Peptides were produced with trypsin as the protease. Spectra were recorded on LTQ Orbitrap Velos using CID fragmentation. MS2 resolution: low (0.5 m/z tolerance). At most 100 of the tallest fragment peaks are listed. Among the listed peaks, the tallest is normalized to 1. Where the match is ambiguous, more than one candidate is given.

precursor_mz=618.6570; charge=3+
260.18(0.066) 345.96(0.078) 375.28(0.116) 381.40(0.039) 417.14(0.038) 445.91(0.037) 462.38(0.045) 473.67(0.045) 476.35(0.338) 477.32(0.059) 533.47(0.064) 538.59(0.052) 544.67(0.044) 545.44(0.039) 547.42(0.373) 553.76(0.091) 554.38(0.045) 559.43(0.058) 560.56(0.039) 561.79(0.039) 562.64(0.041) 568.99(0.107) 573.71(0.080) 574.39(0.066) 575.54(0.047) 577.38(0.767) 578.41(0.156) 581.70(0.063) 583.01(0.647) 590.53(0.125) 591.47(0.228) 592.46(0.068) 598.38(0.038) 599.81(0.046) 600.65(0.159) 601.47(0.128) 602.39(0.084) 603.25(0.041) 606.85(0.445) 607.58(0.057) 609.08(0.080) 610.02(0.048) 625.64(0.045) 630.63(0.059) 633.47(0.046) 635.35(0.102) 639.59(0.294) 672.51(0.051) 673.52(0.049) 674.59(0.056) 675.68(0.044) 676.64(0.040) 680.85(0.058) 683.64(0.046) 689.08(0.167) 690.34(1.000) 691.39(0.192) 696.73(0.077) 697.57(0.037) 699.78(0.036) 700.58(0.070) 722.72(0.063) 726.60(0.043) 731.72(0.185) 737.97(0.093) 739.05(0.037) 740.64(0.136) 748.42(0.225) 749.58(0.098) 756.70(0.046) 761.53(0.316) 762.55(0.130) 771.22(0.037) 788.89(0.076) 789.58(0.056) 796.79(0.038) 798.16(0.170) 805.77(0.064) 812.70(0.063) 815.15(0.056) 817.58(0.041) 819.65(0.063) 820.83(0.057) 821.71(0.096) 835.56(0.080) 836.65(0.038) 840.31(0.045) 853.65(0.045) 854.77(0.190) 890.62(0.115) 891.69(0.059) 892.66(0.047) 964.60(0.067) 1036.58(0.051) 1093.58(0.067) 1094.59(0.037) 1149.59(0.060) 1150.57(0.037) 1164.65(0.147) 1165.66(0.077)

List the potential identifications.
KIMDFLSEEAITTDLK
Estimated probability: 99%
Other contenders: none

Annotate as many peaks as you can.
* 260.18 = y2
* 375.28 = y3
* 476.35 = y4
* 577.38 = y5
* 761.53 = y7
* 890.62 = y8
* 445.91 = y8^2+
* 553.76 = y10^2+
* 635.35 = b5
* 748.42 = b6
* 835.56 = b7
* 964.60 = b8
* 1093.58 = b9
* 547.42 = b9^2+
* 1164.65 = b10
* 583.01 = b10^2+
* 639.59 = b11^2+
* 740.64 = b13^2+
* 690.34 = y6 or b12^2+
* 798.16 = b14^2+ or y14-18^2+
* 854.77 = b15^2+ or y15-18^2+
* 477.32 = y4 isotope
* 578.41 = y5 isotope
* 749.58 = b6 isotope
* 762.55 = y7 isotope
* 836.65 = b7 isotope
* 891.69 = y8 isotope
* 1094.59 = b9 isotope
* 1165.66 = b10 isotope

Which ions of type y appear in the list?
y2, y3, y4, y5, y7, y8 and y10.

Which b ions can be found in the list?
b5, b6, b7, b8, b9, b10, b11 and b13.

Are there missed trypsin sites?
Number missed: 1, directly after K1.